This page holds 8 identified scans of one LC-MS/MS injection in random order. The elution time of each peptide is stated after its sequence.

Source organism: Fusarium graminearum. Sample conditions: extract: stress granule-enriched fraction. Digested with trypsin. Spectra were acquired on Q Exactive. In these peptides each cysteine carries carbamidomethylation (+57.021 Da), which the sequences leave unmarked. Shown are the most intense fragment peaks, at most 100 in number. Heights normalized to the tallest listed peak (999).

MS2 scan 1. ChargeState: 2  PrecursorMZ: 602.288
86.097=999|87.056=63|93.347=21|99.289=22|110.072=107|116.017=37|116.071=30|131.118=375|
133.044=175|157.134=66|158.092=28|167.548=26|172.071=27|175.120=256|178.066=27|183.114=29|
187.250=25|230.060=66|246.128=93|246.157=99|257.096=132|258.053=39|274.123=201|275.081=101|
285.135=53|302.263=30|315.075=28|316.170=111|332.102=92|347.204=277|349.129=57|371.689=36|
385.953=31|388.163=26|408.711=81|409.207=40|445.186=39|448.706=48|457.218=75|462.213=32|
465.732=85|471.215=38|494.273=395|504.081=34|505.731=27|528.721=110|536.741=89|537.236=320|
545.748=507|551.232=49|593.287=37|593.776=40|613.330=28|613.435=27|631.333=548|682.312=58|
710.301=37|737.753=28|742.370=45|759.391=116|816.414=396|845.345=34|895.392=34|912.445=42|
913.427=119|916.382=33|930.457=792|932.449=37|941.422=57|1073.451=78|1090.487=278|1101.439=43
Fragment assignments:
m/z 175.12: y(1) +R
m/z 246.16: y(2) +A
m/z 347.20: y(3) +T
m/z 494.27: y(4) +F
m/z 631.33: y(5) +H
m/z 316.17: y(5)^2+
m/z 759.39: y(6) +Q
m/z 816.41: y(7) +G
m/z 408.71: y(7)^2+
m/z 930.46: y(8) +N
m/z 465.73: y(8)^2+
m/z 1090.49: y(9) +C
m/z 545.75: y(9)^2+
m/z 274.12: b(2) +IC
m/z 388.16: b(3) +N
m/z 445.19: b(4) +G
m/z 710.30: b(6) +QH
m/z 158.09: y(1)-17
m/z 742.37: y(6)-17
m/z 371.69: y(6)-17^2+
m/z 912.45: y(8)-18
m/z 913.43: y(8)-17
m/z 457.22: y(8)-17^2+
m/z 1073.45: y(9)-17
m/z 536.74: y(9)-18^2+
m/z 537.24: y(9)-17^2+
m/z 246.13: a(2)
m/z 682.31: a(6)
m/z 593.29: precursor-18^2+
m/z 593.78: precursor-17^2+
m/z 172.07: internal-NG
m/z 275.08: internal-CN
m/z 285.14: internal-HF
m/z 332.10: internal-CNG
m/z 86.10: imm L/I
m/z 87.06: imm N
m/z 110.07: imm H
m/z 133.04: imm C(cam)
Possible peptides:
  ICNGQHFTAR 99%
RT (min): 15.3

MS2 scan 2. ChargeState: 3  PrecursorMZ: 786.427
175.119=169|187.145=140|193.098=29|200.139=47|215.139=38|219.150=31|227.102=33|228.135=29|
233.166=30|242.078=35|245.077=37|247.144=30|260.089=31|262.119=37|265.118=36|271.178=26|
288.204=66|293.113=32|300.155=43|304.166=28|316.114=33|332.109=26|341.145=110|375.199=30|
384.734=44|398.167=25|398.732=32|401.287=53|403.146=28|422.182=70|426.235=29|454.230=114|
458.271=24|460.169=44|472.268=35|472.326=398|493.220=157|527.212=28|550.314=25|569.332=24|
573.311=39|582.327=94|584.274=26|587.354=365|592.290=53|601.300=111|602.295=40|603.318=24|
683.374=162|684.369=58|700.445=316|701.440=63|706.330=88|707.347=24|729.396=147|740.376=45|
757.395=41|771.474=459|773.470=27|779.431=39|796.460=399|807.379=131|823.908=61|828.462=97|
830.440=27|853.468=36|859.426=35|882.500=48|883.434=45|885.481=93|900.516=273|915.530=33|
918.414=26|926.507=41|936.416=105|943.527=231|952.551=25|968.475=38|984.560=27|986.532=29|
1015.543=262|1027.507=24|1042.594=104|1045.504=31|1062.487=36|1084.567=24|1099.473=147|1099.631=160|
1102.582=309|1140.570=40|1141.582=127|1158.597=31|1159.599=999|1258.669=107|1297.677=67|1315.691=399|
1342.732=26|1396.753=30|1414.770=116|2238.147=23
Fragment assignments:
m/z 175.12: y(1) +R
m/z 288.20: y(2) +L
m/z 401.29: y(3) +L
m/z 472.33: y(4) +A
m/z 587.35: y(5) +D
m/z 700.45: y(6) +I
m/z 771.47: y(7) +A
m/z 900.52: y(8) +E
m/z 1015.54: y(9) +D
m/z 1102.58: y(10) +S
m/z 1159.60: y(11) +G
m/z 1258.67: y(12) +V
m/z 1315.69: y(13) +G
m/z 1414.77: y(14) +V
m/z 215.14: b(2) +TL
m/z 569.33: b(5) +KPE
m/z 683.37: b(6) +N
m/z 796.46: b(7) +L
m/z 398.73: b(7)^2+
m/z 943.53: b(8) +F
m/z 472.27: b(8)^2+
m/z 1042.59: b(9) +V
m/z 550.31: b(10)^2+ +G
m/z 1342.73: b(13) +VGS
m/z 729.40: b(14)^2+ +D
m/z 271.18: y(2)-17
m/z 882.50: y(8)-18
m/z 1084.57: y(10)-18
m/z 1141.58: y(11)-18
m/z 1297.68: y(13)-18
m/z 1396.75: y(14)-18
m/z 779.43: b(7)-17
m/z 926.51: b(8)-17
m/z 187.15: a(2)
m/z 915.53: a(8)
m/z 200.14: internal-NL-28
m/z 219.15: internal-FV-28
m/z 227.10: internal-PE
m/z 228.14: internal-NL
m/z 242.08: internal-GSD-18
m/z 245.08: internal-DE
m/z 247.14: internal-FV
m/z 260.09: internal-GSD
m/z 300.16: internal-AID
m/z 304.17: internal-FVG
m/z 316.11: internal-DEA
m/z 332.11: internal-SDE
m/z 341.15: internal-PEN
m/z 403.15: internal-SDEA
m/z 454.23: internal-PENL
m/z 601.30: internal-PENLF
Possible peptides:
  TLKPENLFVGVGSDEAIDALLR 99%
RT (min): 64.5

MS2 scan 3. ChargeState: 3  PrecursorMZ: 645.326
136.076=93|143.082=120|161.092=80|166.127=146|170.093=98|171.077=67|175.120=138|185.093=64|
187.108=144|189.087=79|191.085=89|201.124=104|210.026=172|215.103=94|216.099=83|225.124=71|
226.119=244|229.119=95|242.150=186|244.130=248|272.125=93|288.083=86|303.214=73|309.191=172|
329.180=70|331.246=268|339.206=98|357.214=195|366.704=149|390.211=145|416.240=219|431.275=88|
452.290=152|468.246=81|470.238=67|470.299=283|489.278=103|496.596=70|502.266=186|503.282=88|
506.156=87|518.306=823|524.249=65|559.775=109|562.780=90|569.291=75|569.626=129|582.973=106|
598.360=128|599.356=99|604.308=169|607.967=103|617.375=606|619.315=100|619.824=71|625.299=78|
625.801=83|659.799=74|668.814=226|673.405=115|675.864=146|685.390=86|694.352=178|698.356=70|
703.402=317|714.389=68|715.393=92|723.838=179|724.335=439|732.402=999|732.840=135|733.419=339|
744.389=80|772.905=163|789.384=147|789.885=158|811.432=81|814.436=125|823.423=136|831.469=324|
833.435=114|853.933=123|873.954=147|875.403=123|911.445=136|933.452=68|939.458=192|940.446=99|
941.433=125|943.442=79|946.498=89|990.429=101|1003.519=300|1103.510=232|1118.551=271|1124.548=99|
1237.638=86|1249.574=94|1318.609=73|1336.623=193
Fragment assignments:
m/z 303.21: y(2) +RK
m/z 431.28: y(3) +Q
m/z 518.31: y(4) +S
m/z 617.38: y(5) +V
m/z 309.19: y(5)^2+
m/z 732.40: y(6) +D
m/z 366.70: y(6)^2+
m/z 831.47: y(7) +V
m/z 416.24: y(7)^2+
m/z 946.50: y(8) +D
m/z 1003.52: y(9) +G
m/z 502.27: y(9)^2+
m/z 1118.55: y(10) +D
m/z 559.78: y(10)^2+
m/z 625.30: y(11)^2+ +M
m/z 1336.62: y(12) +S
m/z 668.81: y(12)^2+
m/z 732.84: y(13)^2+ +Q
m/z 789.38: y(14)^2+ +I
m/z 569.29: y(15)^3+ +K
m/z 229.12: b(2) +ID
m/z 357.21: b(3) +K
m/z 470.30: b(4) +I
m/z 598.36: b(5) +Q
m/z 685.39: b(6) +S
m/z 1103.51: b(10)
m/z 714.39: y(6)-18
m/z 814.44: y(7)-17
m/z 1318.61: y(12)-18
m/z 723.84: y(13)-18^2+
m/z 724.34: y(13)-17^2+
m/z 339.21: b(3)-18
m/z 452.29: b(4)-18
m/z 201.12: a(2)
m/z 187.11: internal-VS
m/z 215.10: internal-DV
m/z 216.10: internal-QS
m/z 242.15: internal-IQ
m/z 244.13: internal-DK
m/z 272.13: internal-GDV
m/z 288.08: internal-DGD
m/z 569.63: y(15)^3+ 13C
m/z 625.80: y(11)^2+ 13C
m/z 789.89: y(14)^2+ 13C
Possible peptides:
  IDKIQSMDGDVDVSQRK 99%
RT (min): 26.5

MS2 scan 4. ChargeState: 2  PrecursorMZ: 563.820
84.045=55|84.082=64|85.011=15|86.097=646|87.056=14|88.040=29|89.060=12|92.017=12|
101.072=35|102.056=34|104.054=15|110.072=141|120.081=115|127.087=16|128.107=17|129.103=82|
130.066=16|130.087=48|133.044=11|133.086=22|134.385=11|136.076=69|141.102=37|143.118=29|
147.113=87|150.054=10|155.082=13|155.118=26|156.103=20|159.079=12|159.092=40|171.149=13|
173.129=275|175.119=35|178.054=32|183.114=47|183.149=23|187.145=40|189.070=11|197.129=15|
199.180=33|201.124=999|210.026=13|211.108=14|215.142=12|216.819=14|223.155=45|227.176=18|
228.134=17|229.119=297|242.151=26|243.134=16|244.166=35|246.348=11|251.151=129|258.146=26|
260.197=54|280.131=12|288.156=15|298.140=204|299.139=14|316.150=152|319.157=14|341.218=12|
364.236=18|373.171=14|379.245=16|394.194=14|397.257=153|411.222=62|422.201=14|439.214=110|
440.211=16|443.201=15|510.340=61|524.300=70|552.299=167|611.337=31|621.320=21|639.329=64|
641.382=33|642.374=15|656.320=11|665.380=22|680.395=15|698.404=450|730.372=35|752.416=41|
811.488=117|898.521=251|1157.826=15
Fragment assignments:
m/z 147.11: y(1) +K
m/z 260.20: y(2) +L
m/z 397.26: y(3) +H
m/z 510.34: y(4) +L
m/z 641.38: y(5) +M
m/z 698.40: y(6) +G
m/z 811.49: y(7) +I
m/z 898.52: y(8) +S
m/z 229.12: b(2) +DL
m/z 316.15: b(3) +S
m/z 129.10: y(1)-18
m/z 130.09: y(1)-17
m/z 379.25: y(3)-18
m/z 211.11: b(2)-18
m/z 298.14: b(3)-18
m/z 411.22: b(4)-18
m/z 88.04: a(1)
m/z 201.12: a(2)
m/z 288.16: a(3)
m/z 189.07: internal-GM
m/z 223.16: internal-LH-28
m/z 251.15: internal-LH
m/z 258.15: internal-SIG
m/z 364.24: internal-LHL
m/z 439.21: internal-GMLH
m/z 84.08: imm K-17
m/z 86.10: imm L/I
m/z 104.05: imm M
m/z 110.07: imm H
Possible peptides:
  DLSIGMLHLK 99%
RT (min): 52.5

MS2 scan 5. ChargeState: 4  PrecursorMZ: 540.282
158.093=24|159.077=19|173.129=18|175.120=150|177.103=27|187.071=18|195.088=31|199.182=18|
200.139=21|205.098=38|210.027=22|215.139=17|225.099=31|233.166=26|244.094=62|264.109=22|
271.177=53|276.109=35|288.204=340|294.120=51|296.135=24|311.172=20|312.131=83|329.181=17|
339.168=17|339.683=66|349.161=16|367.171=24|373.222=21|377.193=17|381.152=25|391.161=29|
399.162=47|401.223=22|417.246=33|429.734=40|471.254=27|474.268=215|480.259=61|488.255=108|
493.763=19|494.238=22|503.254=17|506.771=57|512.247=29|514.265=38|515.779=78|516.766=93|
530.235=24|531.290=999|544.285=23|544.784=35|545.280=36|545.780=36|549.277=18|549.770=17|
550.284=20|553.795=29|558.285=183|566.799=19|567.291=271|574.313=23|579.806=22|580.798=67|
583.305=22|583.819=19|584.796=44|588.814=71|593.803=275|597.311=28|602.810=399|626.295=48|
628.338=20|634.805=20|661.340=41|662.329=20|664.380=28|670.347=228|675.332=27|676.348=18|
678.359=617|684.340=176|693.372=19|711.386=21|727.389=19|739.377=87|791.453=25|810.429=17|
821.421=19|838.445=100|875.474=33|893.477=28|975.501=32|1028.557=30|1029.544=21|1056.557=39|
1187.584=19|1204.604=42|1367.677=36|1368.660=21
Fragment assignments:
m/z 175.12: y(1) +R
m/z 288.20: y(2) +I
m/z 417.25: y(3) +E
m/z 474.27: y(4) +G
m/z 531.29: y(5) +G
m/z 678.36: y(6) +F
m/z 339.68: y(6)^2+
m/z 312.13: b(3) +SSH
m/z 399.16: b(4) +S
m/z 512.25: b(5) +L
m/z 626.30: b(6) +N
m/z 739.38: b(7) +I
m/z 838.45: b(8) +V
m/z 975.50: b(9) +H
m/z 488.26: b(9)^2+
m/z 516.77: b(10)^2+ +G
m/z 567.29: b(11)^2+ +T
m/z 1204.60: b(12) +A
m/z 602.81: b(12)^2+
m/z 1367.68: b(13) +Y
m/z 684.34: b(13)^2+
m/z 158.09: y(1)-17
m/z 271.18: y(2)-17
m/z 514.27: y(5)-17
m/z 583.31: y(11)-18^2+
m/z 294.12: b(3)-18
m/z 381.15: b(4)-18
m/z 494.24: b(5)-18
m/z 821.42: b(8)-17
m/z 558.29: b(11)-18^2+
m/z 1187.58: b(12)-17
m/z 593.80: b(12)-18^2+
m/z 675.33: b(13)-18^2+
m/z 711.39: a(7)
m/z 159.08: internal-GT
m/z 177.10: internal-FG-28
m/z 187.07: internal-GE
m/z 195.09: internal-HG
m/z 205.10: internal-FG
m/z 225.10: internal-SH
m/z 244.09: internal-GGE
m/z 296.14: internal-HGT
m/z 367.17: internal-HGTA
m/z 391.16: internal-FGGE
Possible peptides:
  SSHSLNIVHGTAYIFGGEIR 99%
RT (min): 46.5

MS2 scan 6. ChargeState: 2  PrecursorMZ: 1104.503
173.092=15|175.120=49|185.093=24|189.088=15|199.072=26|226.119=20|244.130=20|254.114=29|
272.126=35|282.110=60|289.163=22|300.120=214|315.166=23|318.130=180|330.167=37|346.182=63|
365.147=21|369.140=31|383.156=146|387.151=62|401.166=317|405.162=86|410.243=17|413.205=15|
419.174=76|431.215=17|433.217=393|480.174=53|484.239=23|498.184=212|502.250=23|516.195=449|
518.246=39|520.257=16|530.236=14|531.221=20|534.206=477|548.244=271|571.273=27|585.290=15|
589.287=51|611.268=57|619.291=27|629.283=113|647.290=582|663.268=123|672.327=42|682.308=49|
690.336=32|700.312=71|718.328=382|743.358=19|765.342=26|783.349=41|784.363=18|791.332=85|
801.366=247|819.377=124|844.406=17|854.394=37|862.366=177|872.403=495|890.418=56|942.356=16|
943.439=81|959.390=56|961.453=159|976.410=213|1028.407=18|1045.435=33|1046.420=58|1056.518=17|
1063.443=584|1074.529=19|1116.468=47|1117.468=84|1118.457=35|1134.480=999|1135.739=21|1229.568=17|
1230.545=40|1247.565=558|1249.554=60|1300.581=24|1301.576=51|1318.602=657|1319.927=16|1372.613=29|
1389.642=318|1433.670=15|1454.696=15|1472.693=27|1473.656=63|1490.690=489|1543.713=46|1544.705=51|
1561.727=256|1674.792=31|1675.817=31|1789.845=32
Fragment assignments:
m/z 175.12: y(1) +R
m/z 289.16: y(2) +N
m/z 346.18: y(3) +G
m/z 433.22: y(4) +S
m/z 548.24: y(5) +D
m/z 663.27: y(6) +D
m/z 791.33: y(7) +Q
m/z 862.37: y(8) +A
m/z 976.41: y(9) +N
m/z 1063.44: y(10) +S
m/z 1134.48: y(11) +A
m/z 1247.57: y(12) +I
m/z 1318.60: y(13) +A
m/z 1389.64: y(14) +A
m/z 1490.69: y(15) +T
m/z 1561.73: y(16) +A
m/z 1789.85: y(18) +DL
m/z 318.13: b(3) +[+42.0106]-SST
m/z 419.17: b(4) +T
m/z 534.21: b(5) +D
m/z 647.29: b(6) +L
m/z 718.33: b(7) +A
m/z 819.38: b(8) +T
m/z 890.42: b(9) +A
m/z 961.45: b(10) +A
m/z 1074.53: b(11) +I
m/z 530.24: y(5)-18
m/z 531.22: y(5)-17
m/z 959.39: y(9)-17
m/z 1045.44: y(10)-18
m/z 1046.42: y(10)-17
m/z 1116.47: y(11)-18
m/z 1230.55: y(12)-17
m/z 1300.58: y(13)-18
m/z 1301.58: y(13)-17
m/z 1372.61: y(14)-17
m/z 1473.66: y(15)-17
m/z 1543.71: y(16)-18
m/z 1544.71: y(16)-17
m/z 199.07: b(2)-18
m/z 300.12: b(3)-18
m/z 401.17: b(4)-18
m/z 516.20: b(5)-18
m/z 629.28: b(6)-18
m/z 700.31: b(7)-18
m/z 801.37: b(8)-18
m/z 872.40: b(9)-18
m/z 943.44: b(10)-18
m/z 1056.52: b(11)-18
m/z 189.09: a(2)
m/z 619.29: a(6)
m/z 690.34: a(7)
m/z 173.09: internal-AT
m/z 226.12: internal-ATA-18
m/z 244.13: internal-ATA
m/z 315.17: internal-ATAA
m/z 330.17: internal-TDL
m/z 405.16: internal-STTD
m/z 431.22: internal-TTDL
Possible peptides:
  [+42.0106]-SSTTDLATAAIASNAQDDSGNR 99%
RT (min): 41.2

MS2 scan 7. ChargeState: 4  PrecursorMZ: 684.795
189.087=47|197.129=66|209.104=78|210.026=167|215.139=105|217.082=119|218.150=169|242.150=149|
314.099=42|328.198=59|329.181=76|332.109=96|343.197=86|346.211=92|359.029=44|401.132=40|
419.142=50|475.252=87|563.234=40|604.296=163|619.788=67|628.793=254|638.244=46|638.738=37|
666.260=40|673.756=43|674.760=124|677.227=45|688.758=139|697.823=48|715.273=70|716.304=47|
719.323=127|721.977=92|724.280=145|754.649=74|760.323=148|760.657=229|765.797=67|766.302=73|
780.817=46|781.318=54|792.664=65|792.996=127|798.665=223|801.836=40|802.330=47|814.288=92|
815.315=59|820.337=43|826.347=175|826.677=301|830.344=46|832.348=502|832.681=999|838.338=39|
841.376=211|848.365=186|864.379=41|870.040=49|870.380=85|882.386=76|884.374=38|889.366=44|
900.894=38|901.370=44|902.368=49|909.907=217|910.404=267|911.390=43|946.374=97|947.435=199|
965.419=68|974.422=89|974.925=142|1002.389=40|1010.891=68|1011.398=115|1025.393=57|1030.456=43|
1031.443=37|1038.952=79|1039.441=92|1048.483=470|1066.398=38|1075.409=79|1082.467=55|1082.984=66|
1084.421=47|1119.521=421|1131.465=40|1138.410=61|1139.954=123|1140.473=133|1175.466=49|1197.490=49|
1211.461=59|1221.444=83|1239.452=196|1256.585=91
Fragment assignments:
m/z 218.15: y(2) +AK
m/z 346.21: y(3) +Q
m/z 475.25: y(4) +E
m/z 604.30: y(5) +E
m/z 719.32: y(6) +D
m/z 848.37: y(7) +E
m/z 947.44: y(8) +V
m/z 1048.48: y(9) +T
m/z 1119.52: y(10) +A
m/z 1256.59: y(11) +H
m/z 628.79: y(11)^2+
m/z 841.38: y(15)^2+
m/z 909.91: y(16)^2+ +H
m/z 974.42: y(17)^2+ +E
m/z 1038.95: y(18)^2+ +E
m/z 1082.47: y(19)^2+ +S
m/z 721.98: y(19)^3+
m/z 760.32: y(20)^3+ +D
m/z 1197.49: y(21)^2+ +D
m/z 798.67: y(21)^3+
m/z 832.35: y(22)^3+ +T
m/z 870.04: y(23)^3+ +I
m/z 242.15: b(3) +GAI
m/z 343.20: b(4) +T
m/z 1131.47: b(21)^2+
m/z 754.65: b(21)^3+
m/z 328.20: y(3)-18
m/z 329.18: y(3)-17
m/z 619.79: y(11)-18^2+
m/z 900.89: y(16)-18^2+
m/z 965.42: y(17)-18^2+
m/z 189.09: internal-TD-28
m/z 197.13: internal-IT-18
m/z 209.10: internal-HA
m/z 215.14: internal-IT
m/z 217.08: internal-TD
m/z 314.10: internal-TDD-18
m/z 332.11: internal-TDD
m/z 419.14: internal-TDDS
m/z 760.66: y(20)^3+ 13C
m/z 832.68: y(22)^3+ 13C
m/z 870.38: y(23)^3+ 13C
m/z 910.40: y(16)^2+ 13C
m/z 974.93: y(17)^2+ 13C
Possible peptides:
  GAITDDSEEHSNSHHATVEDEEQAK 99%
RT (min): 15.4

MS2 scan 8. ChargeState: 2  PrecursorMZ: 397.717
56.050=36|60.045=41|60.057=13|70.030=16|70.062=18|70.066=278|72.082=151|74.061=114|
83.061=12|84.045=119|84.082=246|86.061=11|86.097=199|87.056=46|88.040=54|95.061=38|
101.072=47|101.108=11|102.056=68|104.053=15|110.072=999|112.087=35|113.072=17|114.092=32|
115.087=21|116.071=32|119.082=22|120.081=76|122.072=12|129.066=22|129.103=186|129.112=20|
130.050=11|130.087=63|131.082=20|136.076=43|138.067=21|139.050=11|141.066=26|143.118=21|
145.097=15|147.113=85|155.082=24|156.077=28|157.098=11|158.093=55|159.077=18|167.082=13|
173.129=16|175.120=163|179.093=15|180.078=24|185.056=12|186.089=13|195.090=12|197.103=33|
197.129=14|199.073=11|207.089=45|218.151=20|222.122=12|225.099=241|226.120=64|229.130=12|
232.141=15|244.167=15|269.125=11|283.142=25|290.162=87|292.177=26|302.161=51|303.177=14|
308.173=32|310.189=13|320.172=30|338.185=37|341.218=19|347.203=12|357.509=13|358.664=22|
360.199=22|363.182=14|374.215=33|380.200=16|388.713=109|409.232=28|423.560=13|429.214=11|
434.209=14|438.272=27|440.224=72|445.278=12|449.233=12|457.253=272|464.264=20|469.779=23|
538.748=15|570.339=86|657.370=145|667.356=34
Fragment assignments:
m/z 175.12: y(1) +R
m/z 232.14: y(2) +G
m/z 360.20: y(3) +Q
m/z 457.25: y(4) +P
m/z 229.13: y(4)^2+
m/z 570.34: y(5) +I
m/z 657.37: y(6) +S
m/z 225.10: b(2) +HS
m/z 338.19: b(3) +I
m/z 158.09: y(1)-17
m/z 440.22: y(4)-17
m/z 207.09: b(2)-18
m/z 320.17: b(3)-18
m/z 197.10: a(2)
m/z 310.19: a(3)
m/z 388.71: precursor-18^2+
m/z 186.09: internal-QG
m/z 226.12: internal-PQ
m/z 283.14: internal-PQG
m/z 60.05: imm S
m/z 70.07: imm P
m/z 84.05: imm Q-17
m/z 86.10: imm L/I
m/z 101.07: imm Q
m/z 110.07: imm H
m/z 112.09: imm R-17
m/z 129.11: imm R
Possible peptides:
  HSIPQGR 99%
RT (min): 9.8